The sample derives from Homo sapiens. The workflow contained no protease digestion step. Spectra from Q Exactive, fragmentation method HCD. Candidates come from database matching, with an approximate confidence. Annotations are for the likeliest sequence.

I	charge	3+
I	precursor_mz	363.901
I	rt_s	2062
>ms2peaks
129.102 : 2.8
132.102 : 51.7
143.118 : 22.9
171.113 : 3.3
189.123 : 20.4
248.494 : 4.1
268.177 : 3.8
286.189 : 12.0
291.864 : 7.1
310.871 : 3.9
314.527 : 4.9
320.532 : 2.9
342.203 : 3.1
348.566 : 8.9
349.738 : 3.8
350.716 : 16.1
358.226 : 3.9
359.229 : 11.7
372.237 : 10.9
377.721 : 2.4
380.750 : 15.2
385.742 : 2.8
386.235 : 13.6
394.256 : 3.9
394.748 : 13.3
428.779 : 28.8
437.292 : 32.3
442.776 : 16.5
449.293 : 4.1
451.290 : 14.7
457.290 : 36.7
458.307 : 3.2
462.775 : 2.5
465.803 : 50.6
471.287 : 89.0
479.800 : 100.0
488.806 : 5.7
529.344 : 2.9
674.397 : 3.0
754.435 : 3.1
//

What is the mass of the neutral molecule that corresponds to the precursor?
1088.681 Da. Working: subtract the proton mass 1.00728 from the m/z, then multiply by 3.

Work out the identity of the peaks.
* 132.102 = y1 +L
* 189.123 = y2 +G
* 529.344 = y5 +RAL
* 359.229 = b5++
* 394.748 = b6++ +A
* 451.290 = b7++ +L
* 479.800 = b8++ +G
* 171.113 = y2-H2O
* 268.177 = b2-NH3
* 350.716 = b5-NH3++
* 385.742 = b6-H2O++
* 386.235 = b6-NH3++
* 442.776 = b7-NH3++
* 471.287 = b8-NH3++
* 358.226 = precursor-NH3+++

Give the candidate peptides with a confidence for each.
KRYLRALGL
Confidence: 0.99